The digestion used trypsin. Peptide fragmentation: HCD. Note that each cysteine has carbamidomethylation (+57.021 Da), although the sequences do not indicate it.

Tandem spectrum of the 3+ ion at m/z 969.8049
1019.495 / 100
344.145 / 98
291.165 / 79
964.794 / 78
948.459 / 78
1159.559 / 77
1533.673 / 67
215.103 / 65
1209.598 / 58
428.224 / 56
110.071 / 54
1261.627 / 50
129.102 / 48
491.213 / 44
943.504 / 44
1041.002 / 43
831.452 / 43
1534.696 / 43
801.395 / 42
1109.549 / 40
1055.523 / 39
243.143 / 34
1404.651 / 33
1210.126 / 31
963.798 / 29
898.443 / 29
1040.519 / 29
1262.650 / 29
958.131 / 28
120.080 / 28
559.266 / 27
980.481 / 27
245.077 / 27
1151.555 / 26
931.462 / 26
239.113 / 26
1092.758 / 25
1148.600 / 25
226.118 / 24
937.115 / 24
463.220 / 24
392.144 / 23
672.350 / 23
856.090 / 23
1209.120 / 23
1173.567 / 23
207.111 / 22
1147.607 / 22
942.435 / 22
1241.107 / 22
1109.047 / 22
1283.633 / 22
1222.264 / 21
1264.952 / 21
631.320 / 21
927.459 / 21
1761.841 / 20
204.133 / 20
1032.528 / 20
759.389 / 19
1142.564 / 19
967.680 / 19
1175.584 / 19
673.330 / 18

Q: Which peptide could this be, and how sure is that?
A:
- VDEFVTHNLSFDEINKAFELMHSGK: very strong

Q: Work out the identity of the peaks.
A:
* 110.071 = Imm-H
* 120.080 = Imm-F
* 129.102 = y1-H2O
* 204.133 = y2
* 215.103 = b2
* 239.113 = int. TH
* 243.143 = int. NK
* 245.077 = int. DE
* 291.165 = y3
* 344.145 = b3
* 392.144 = int. DEF
* 428.224 = y4
* 463.220 = a4
* 491.213 = b4
* 559.266 = y5
* 631.320 = y11^2
* 672.350 = y6
* 673.330 = b6-H2O
* 801.395 = y7
* 898.443 = y23^3
* 942.435 = b8
* 948.459 = y8
* 963.798 = p-H2O^3
* 980.481 = b17^2
* 1019.495 = y9
* 1040.519 = y18^2
* 1055.523 = b9
* 1109.047 = y19^2
* 1109.549 = y19^2 13C
* 1142.564 = b10
* 1147.607 = y10
* 1148.600 = y10 13C
* 1159.559 = y20^2
* 1209.120 = y21^2
* 1261.627 = y11
* 1404.651 = b12
* 1533.673 = b13